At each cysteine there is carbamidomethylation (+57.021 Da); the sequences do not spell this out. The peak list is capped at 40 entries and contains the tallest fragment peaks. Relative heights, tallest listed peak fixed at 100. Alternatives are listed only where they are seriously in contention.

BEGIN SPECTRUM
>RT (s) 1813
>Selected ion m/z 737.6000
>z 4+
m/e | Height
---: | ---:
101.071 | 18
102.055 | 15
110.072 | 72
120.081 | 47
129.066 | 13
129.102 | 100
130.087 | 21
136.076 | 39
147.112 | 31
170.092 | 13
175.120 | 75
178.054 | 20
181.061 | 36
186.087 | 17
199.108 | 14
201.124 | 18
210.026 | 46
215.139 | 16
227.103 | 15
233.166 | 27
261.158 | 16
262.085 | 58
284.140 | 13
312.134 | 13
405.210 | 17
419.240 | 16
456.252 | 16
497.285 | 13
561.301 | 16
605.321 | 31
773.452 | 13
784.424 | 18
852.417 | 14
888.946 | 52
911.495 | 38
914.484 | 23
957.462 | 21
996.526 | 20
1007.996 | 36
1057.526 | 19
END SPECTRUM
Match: NM[Oxidation]MPENTVTHPERPWDQGGITHLDR - 85%
PTMs: oxidation on M2 | Elemental formula: C124H191N39O41S2 | Calculated mass: 2946.3501 Da | Precursor mass error: +7.0 ppm | Explained intensity: 36% | Bonds covered: 8 of 24 | Order taken from the database: N1-M2, P4-T7, P11-D16, Q17-D24
Peak identities:
101.071: immonium Q
102.055: immonium E
110.072: immonium H
175.120: y_1
262.085: b_2
852.417: y_22^3+
888.946: y_15^2+
957.462: y_16^2+
996.526: y_9
1007.996: y_17^2+
1057.526: y_18^2+

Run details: The material is from Homo sapiens. Recorded for this sample: material: ejaculated spermatozoa. The protease here was trypsin. Spectra were acquired by HCD fragmentation.